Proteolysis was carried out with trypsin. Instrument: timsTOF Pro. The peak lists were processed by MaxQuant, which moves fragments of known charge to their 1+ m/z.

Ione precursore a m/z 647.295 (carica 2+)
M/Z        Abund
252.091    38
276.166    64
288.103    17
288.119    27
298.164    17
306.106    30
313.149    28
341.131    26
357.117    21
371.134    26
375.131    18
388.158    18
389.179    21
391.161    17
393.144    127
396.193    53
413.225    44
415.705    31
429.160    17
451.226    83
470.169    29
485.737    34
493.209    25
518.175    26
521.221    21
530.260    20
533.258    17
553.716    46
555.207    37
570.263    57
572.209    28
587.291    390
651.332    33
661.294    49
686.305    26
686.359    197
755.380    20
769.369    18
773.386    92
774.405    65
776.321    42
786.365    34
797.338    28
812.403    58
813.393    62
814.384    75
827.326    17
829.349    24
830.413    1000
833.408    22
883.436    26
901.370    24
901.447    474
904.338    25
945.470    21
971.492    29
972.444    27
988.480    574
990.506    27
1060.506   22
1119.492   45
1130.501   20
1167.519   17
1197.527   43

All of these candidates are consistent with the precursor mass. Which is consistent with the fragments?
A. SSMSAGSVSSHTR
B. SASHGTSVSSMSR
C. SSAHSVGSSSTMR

Answer: A
Number of matched b and y ions: 12 for A, 2 for B and 1 for C.

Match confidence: 0.99
Peak annotations: {"y2": 276.166, "y3": 413.225, "y5": 587.291, "y6": 686.359, "y7": 773.386, "y8": 830.413, "y8++": 415.705, "y9": 901.447, "y9++": 451.226, "y10": 988.480, "b3": 306.106, "b4": 393.144, "y3-NH3": 396.193, "y5-NH3": 570.263, "y7-H2O": 755.380, "y8-H2O": 812.403, "y8-NH3": 813.393, "y9-H2O": 883.436, "y10-H2O++": 485.737, "b3-H2O": 288.103, "b4-H2O": 375.131, "b9-H2O": 776.321}